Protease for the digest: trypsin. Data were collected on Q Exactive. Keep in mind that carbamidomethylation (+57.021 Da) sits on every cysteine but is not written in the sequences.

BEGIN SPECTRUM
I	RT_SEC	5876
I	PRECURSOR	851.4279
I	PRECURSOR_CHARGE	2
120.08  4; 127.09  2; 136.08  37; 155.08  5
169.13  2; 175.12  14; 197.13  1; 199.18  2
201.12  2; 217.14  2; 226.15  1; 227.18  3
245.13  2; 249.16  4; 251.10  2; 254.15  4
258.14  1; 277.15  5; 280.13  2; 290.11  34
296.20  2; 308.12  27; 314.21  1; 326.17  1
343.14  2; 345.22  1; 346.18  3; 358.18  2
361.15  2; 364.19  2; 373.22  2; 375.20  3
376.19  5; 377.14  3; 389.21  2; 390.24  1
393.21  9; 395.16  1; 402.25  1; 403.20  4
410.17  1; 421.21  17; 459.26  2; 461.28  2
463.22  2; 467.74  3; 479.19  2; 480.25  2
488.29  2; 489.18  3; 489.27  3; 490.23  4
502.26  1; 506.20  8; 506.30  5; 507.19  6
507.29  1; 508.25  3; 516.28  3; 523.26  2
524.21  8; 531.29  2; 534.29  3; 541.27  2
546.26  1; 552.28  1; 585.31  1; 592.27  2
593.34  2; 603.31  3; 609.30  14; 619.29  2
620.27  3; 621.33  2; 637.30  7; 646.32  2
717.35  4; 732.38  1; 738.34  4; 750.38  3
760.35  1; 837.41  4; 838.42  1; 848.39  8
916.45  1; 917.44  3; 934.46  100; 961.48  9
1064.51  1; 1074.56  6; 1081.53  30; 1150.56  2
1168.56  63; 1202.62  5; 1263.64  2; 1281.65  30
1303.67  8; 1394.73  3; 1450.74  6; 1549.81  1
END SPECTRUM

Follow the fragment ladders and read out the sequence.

Precursor m/z 851.4279, charge 2+, neutral mass 1700.841 Da.

y ladder, read from the C-terminal end, beginning with water plus a proton (19.018):
y1 175.12: +156.10 = R
y3 389.21: +214.09 = a gap consistent with D + V
y4 552.28: +163.07 = Y
y5 609.30: +57.02 = G
y6 738.34: +129.04 = E
y7 837.41: +99.07 = V
y8 934.46: +97.05 = P
y9 1081.53: +147.07 = F
y10 1168.56: +87.03 = S
y11 1281.65: +113.09 = L/I
y12 1394.73: +113.08 = L/I
From the end of the y ladder to the whole peptide (MH+): 307.12 = a gap consistent with C(+57.02) + F

b ions, from the N-terminus, starting at a proton (1.007):
b 308.12: +307.11 = a gap consistent with C(+57.02) + F
b 421.21: +113.09 = L/I
b 534.29: +113.08 = L/I

From these steps alone: [307.11]LLSFPVEGY[214.09]R. Leu and Ile weigh the same, so both are written L.

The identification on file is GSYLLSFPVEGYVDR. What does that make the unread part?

Gap 307.11 -> GSY (307.117)
Gap 214.09 -> VD (214.095)
The peptide's calculated mass is 1700.841 Da.

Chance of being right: 99%
Fragment matches: 934.46 (y8), 1168.56 (y10), 136.08 (immonium Y), 290.11 (b3-H2O), 1281.65 (y11), 1081.53 (y9), 308.12 (b3), 421.21 (b4), 175.12 (y1), 609.30 (y5), 393.21 (a4), 506.30 (a5), 277.15 (YL internal), 738.34 (y6), 120.08 (immonium F), 249.16 (YL-CO internal), 403.20 (b4-H2O), 837.41 (y7), 1394.73 (y12), 467.74 (y8^2+), 534.29 (b5), 750.38 (b7-H2O), 346.18 (SYL-H2O internal), 516.28 (b5-H2O), 917.44 (y8-NH3), 603.31 (b6-H2O), 227.18 (LL internal), 199.18 (LL-CO internal), 169.13 (PV-CO internal), 201.12 (LS internal), 461.28 (LLSF internal), 389.21 (y3), 1263.64 (y11-H2O), 364.19 (SYL internal), 541.27 (y9^2+), 245.13 (FP internal), 280.13 (a3), 251.10 (SY internal), 592.27 (y5-NH3), 296.20 (LLS-H2O internal), 197.13 (PV internal), 552.28 (y4), 546.26 (PVEGY internal), 326.17 (PVE internal), 390.24 (YLL internal), 1064.51 (y9-NH3), 314.21 (LLS internal), 916.45 (y8-H2O)